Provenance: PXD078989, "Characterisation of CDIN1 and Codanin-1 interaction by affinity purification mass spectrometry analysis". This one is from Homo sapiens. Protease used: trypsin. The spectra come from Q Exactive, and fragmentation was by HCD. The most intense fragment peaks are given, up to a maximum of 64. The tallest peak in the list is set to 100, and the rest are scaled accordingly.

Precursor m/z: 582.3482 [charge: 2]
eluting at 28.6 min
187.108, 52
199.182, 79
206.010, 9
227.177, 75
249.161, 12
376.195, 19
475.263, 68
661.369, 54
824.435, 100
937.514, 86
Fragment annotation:
y6 824.44
y7 937.51
a2 199.18
b2 227.18
y4 475.26
y5 661.37
internal VS 187.11
y3 376.20
Interpretation: LLIYK[+58.0055]VSNR, favoured